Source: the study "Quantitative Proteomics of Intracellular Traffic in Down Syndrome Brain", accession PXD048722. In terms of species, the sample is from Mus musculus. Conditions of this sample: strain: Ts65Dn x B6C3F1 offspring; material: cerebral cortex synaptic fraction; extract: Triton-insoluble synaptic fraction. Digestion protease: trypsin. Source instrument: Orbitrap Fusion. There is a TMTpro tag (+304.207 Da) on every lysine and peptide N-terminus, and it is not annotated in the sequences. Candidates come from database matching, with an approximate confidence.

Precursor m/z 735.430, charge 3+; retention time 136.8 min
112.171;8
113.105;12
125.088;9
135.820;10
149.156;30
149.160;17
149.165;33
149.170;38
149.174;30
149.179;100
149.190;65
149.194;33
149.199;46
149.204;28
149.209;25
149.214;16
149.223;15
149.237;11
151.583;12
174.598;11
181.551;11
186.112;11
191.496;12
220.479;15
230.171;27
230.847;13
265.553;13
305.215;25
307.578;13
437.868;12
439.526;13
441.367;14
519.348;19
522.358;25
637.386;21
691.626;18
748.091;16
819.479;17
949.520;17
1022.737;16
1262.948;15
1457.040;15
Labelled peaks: 522.36 -> y2, 305.22 -> whole tag, 637.39 -> y3, 519.35 -> b2, 949.52 -> b6
Best hit: TILSDDWKDAK
Estimated confidence: very likely
Close rivals: n/a
Monoisotopic mass: 2203.2670 Da
Neutral mass: 2203.268 Da